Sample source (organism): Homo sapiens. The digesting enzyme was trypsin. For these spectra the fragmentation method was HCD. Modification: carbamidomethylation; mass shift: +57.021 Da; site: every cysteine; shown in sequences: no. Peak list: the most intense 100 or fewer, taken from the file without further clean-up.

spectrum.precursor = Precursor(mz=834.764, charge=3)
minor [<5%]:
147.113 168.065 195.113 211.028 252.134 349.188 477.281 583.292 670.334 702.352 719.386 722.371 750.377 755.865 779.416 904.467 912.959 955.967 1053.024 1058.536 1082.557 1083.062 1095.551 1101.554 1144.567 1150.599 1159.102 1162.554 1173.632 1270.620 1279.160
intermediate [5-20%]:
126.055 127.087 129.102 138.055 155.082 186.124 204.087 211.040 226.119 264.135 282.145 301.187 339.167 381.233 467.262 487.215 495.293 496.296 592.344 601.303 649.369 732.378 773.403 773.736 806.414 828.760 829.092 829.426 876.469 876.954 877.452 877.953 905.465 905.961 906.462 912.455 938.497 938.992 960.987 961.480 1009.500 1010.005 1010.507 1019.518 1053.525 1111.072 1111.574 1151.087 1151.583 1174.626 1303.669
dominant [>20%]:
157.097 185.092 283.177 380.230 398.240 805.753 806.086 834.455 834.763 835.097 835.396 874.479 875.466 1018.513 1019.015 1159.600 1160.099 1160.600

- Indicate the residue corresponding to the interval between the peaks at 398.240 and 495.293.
  The observed gap, 97.053, agrees with the residue mass of proline (P), 97.053.

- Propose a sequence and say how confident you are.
  1. SPPGKPQGPPQQEGNKPQ(+0.98)GPPPPGK [98%]

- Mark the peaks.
  147.113 y1
301.187 y3
398.240 y4
495.293 y5
592.344 y6
649.369 y7
875.466 y9
1174.626 y12
1303.669 y13
877.452 y17²⁺
905.961 y18²⁺
1018.513 y20²⁺
1082.557 y21²⁺
1111.072 y22²⁺
1159.600 y23²⁺
773.403 y23³⁺
805.753 y24³⁺
185.092 b2
282.145 b3
339.167 b4
467.262 b5
750.377 b15²⁺
955.967 b19²⁺
1053.024 b21²⁺
1101.554 b22²⁺
129.102 y1-H2O
186.124 y2-H2O
283.177 y3-H2O
380.230 y4-H2O
960.987 y19-H2O²⁺
1009.500 y20-H2O²⁺
1010.005 y20-NH3²⁺
1150.599 y23-H2O²⁺
1151.087 y23-NH3²⁺
264.135 b3-H2O
732.378 b8-NH3
157.097 a2
828.760 p-H2O³⁺
834.763 p³⁺
127.087 int. PG-CO
155.082 int. PG
195.113 int. PP
226.119 int. PQ
252.134 int. PPG
349.188 int. GPPP
477.281 int. PPGKP
381.233 y4-H2O+i
496.296 y5+i
773.736 y23³⁺+i
806.086 y24³⁺+i
806.414 y24³⁺+2i
829.092 p-H2O³⁺+i
829.426 p-H2O³⁺+2i
835.097 p³⁺+i
876.469 y9+i
877.953 y17²⁺+i
906.462 y18²⁺+i
961.480 y19-H2O²⁺+i
1010.507 y20-NH3²⁺+i
1019.015 y20²⁺+i
1019.518 y20²⁺+2i
1053.525 b21²⁺+i
1083.062 y21²⁺+i
1111.574 y22²⁺+i
1151.583 y23-NH3²⁺+i
1160.099 y23²⁺+i
1160.600 y23²⁺+2i